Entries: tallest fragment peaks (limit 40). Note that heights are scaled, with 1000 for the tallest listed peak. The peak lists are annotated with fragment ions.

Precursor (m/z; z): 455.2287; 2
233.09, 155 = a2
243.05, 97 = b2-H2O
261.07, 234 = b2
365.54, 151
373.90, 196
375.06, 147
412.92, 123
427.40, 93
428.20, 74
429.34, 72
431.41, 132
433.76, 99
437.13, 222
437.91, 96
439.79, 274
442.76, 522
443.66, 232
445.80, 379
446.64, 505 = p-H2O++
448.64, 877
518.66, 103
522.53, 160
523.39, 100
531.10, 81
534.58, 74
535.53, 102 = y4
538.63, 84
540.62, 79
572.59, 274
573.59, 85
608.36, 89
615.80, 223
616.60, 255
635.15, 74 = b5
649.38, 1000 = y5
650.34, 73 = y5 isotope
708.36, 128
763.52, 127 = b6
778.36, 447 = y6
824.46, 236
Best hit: MENFLQK [0.99]
Modified residues: none | Calculated mass: 908.4426 Da | Matched intensity: 33% | Bond coverage: 5 of 6 | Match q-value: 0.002 | Neutral mass: 908.443 Da | Residues whose order the peaks leave open: F4-L5

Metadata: Species listed for the study: Bathymodiolus thermophilus and Bathymodiolus azoricus. Sample conditions: material: gill tissue. The digestion used trypsin. Fragment m/z values are accurate only to about 0.5.